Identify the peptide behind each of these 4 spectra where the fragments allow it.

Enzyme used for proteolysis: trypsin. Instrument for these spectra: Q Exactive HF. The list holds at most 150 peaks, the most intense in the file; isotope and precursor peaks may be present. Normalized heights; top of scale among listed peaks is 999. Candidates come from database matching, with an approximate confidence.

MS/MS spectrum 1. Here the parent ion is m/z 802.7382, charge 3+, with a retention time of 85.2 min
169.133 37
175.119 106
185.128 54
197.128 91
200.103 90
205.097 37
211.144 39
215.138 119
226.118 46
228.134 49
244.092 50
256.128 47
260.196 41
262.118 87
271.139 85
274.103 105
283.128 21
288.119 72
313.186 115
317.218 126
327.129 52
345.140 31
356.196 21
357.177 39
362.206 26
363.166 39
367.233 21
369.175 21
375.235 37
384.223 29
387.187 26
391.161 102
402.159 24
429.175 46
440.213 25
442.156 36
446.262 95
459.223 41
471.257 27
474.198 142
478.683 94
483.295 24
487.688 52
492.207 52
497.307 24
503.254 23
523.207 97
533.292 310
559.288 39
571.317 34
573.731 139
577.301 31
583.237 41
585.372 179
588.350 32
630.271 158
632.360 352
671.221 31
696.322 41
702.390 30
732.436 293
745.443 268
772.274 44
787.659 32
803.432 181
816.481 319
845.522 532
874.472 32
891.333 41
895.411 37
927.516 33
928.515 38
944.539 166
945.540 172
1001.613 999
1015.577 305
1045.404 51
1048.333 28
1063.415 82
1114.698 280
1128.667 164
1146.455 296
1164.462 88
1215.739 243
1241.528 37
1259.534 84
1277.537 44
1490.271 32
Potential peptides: {"TGDDAGDGTTTATILAQAIVSEGLK with an M+1 precursor": "very strong"}
Modifications: none; Bond coverage: 14 of 24
Explained peaks:
y6+: 632.360
y8+: 816.481
y5+: 533.292
y10+: 1015.577
b13-H2O+: 1146.455
y7+: 745.443
y9+ 13C: 945.540
y9+: 944.539
y11+: 1128.667
y3+: 317.218
int. LAQ: 313.186
b3+: 274.103
y4+: 446.262
b13+: 1164.462
int. AQA: 271.139
b14-H2O+: 1259.534
b12+: 1063.415
b12-H2O+: 1045.404
int. DAG: 244.092
b9-H2O+: 772.274
b14+: 1277.537
y2+: 260.196
b10+: 891.333
y9-NH3+ 13C: 928.515
b5-H2O+: 442.156
y9-NH3+: 927.516
b8-H2O+: 671.221
int. LAQA: 384.223
int. SEGL: 387.187

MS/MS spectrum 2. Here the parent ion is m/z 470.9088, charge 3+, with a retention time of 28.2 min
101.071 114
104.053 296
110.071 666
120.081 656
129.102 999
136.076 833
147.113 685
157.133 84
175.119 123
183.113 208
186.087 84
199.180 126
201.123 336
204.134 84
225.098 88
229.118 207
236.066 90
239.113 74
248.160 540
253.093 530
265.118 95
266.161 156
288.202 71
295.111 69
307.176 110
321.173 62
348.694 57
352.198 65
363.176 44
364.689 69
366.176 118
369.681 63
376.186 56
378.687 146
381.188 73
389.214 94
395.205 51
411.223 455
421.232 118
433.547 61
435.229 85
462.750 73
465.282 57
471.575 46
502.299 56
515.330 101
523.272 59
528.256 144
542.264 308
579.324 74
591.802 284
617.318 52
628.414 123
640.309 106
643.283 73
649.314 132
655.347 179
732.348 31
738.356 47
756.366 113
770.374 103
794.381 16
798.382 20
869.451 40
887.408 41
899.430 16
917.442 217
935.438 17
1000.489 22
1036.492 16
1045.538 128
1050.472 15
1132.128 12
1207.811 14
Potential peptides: unassigned

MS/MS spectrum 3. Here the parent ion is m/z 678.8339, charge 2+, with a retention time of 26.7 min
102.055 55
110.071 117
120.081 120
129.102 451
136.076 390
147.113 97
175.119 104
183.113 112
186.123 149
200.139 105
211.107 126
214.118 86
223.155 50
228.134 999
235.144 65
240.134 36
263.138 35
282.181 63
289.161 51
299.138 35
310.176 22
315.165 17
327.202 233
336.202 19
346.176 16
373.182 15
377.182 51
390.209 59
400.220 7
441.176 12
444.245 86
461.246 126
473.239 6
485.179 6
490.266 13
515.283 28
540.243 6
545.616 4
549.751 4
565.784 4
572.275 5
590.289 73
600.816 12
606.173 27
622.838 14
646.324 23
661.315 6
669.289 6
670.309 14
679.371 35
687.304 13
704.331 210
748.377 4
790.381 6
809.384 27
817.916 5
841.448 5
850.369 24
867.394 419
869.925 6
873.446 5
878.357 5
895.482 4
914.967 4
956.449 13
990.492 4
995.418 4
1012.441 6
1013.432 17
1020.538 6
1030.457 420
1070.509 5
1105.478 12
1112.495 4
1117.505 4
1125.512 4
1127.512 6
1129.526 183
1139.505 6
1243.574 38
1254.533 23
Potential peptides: no peptide assigned

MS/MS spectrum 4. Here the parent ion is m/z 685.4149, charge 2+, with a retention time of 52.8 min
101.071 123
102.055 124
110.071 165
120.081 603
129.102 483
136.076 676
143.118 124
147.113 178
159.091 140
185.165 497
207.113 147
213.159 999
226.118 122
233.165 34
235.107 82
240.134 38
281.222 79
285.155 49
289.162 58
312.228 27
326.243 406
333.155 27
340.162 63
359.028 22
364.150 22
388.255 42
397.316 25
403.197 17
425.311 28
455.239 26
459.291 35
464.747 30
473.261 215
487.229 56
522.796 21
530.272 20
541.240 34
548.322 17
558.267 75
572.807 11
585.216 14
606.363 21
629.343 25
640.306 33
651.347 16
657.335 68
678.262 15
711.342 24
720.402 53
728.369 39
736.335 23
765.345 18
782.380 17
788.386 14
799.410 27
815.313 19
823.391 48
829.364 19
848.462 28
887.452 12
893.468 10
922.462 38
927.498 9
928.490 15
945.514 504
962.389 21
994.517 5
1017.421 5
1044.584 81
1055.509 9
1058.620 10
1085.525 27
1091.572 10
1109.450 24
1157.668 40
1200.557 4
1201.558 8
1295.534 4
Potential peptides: {"VLIVPQNFAVAAK": "very strong"}
Modifications: none; Bond coverage: 9 of 12
Explained peaks:
b2+: 213.159
imm. F: 120.081
y9+: 945.514
a2+: 185.165
y1-H2O+: 129.102
b3+: 326.243
y9++: 473.261
y1+: 147.113
imm. Q: 101.071
int. PQ: 226.118
y10+: 1044.584
int. PQNFA: 558.267
int. PQNFAV: 657.335
int. PQN: 340.162
int. PQNF: 487.229
y7+: 720.402
y4+: 388.255
y11+: 1157.668
y5+: 459.291
y9-NH3++: 464.747
y8+: 848.462
b4+: 425.311
int. NFA: 333.155
a4+: 397.316
y10++: 522.796
y6+: 606.363
y9-NH3+: 928.490